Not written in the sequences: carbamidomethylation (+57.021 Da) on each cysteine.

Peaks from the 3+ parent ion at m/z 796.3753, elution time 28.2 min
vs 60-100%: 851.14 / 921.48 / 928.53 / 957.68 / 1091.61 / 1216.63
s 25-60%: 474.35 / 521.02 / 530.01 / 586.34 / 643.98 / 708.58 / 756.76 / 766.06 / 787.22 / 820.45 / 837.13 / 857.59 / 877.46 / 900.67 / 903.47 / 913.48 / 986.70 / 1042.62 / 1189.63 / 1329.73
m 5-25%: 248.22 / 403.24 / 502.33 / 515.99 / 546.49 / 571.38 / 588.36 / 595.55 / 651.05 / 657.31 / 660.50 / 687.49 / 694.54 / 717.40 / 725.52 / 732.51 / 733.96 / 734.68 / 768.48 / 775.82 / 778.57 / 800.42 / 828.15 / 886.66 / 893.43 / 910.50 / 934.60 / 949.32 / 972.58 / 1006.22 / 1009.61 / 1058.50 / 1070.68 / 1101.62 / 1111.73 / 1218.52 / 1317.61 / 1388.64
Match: GARGEDAYTHLDEDGLVNPETK (confidence 99%)
Mods: none
Theoretical neutral mass: 2386.1037 Da
Explained intensity: 53%
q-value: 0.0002
Residues whose order the peaks leave open: G1-A7, T21-K22
Labelled peaks: 248.22 = y2, 474.35 = y4, 530.01 = b10^2+ or b15^3+, 571.38 = y5-17, 586.34 = b6 or b11^2+, 588.36 = y5, 643.98 = b12^2+, 657.31 = b7, 687.49 = y6, 708.58 = b13^2+, 733.96 = y13^2+, 766.06 = b14^2+, 800.42 = y7, 820.45 = b8, 851.14 = b16^2+, 857.59 = y8, 900.67 = b17^2+, 903.47 = b9-18, 921.48 = b9, 957.68 = b18^2+, 972.58 = y9, 1006.22 = b19^2+, 1058.50 = b10, 1070.68 = b20^2+, 1101.62 = y10, 1216.63 = y11, 1329.73 = y12

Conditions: Proteolysis was carried out with trypsin. Spectra from Orbitrap Fusion Lumos. Fragments were measured at unit resolution, so match them within 0.5 m/z.